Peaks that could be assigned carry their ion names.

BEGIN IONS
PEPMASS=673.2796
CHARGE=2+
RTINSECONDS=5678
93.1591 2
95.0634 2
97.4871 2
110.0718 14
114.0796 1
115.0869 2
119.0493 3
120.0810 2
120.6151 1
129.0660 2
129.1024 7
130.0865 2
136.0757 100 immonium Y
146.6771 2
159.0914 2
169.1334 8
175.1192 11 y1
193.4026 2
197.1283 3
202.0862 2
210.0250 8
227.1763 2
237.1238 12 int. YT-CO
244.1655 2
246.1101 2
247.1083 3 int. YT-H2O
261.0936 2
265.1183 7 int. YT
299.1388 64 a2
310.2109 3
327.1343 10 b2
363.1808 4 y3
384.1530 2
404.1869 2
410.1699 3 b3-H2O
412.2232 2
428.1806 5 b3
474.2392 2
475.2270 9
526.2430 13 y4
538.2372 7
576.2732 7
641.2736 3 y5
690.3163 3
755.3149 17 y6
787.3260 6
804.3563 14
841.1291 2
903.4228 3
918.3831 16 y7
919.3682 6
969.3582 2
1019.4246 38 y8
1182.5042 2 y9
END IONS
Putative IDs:
#1 YYTYNDYGMR (prob. 0.99)
Mods: none | Chemical formula: C61H80N14O19S | Precursor mass error: +0.1 ppm | Intensity explained: 68% | Stretches of unproven order: G8-M9

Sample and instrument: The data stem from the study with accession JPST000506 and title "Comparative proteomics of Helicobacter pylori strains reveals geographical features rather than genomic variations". The sample: organism: Helicobacter pylori. The peptides result from digestion with trypsin.